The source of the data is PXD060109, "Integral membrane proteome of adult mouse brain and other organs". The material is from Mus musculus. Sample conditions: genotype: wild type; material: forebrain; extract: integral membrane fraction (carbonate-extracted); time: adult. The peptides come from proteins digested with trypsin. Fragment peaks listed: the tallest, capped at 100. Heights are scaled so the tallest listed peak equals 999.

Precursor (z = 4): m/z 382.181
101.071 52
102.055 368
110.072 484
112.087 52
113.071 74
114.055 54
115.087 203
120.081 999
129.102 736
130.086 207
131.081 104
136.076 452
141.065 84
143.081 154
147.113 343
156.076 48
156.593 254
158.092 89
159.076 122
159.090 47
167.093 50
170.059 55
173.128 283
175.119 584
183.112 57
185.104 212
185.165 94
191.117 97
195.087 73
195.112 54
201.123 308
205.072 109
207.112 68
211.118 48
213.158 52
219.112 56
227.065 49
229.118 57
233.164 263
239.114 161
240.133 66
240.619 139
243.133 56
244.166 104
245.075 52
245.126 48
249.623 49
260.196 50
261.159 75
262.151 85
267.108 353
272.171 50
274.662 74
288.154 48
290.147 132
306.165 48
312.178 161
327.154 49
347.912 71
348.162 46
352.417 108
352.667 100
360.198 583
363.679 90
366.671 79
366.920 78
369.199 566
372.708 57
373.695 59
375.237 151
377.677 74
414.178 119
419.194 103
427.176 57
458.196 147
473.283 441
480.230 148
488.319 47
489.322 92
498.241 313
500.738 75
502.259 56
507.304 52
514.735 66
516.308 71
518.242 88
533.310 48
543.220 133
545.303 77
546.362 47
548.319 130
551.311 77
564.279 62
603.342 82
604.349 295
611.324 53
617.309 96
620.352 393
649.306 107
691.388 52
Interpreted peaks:
a1: 102.055
imm(H): 110.072
imm(R-NH3): 112.087
imm(F): 120.081
y2++: 156.593
y1-NH3: 158.092
y1: 175.119
y3++: 185.104
a2: 239.114
y4-H2O++: 240.619
y4++: 249.623
b2: 267.108
y5++: 306.165
y2: 312.178
b5-H2O++: 327.154
y6++: 363.679
y3: 369.199
precursor-H2O++++: 377.677
b3: 414.178
y7-H2O++: 419.194
b7++: 458.196
y4-H2O: 480.230
y4: 498.241
b8++: 514.735
b4: 543.220
y5: 611.324
Call: [Formyl]-THFEKEDLEGHR (prob. 70%); alternatively T[Formyl]HFEKEDLEGHR (prob. 15%)
These differ only in where the modification sits.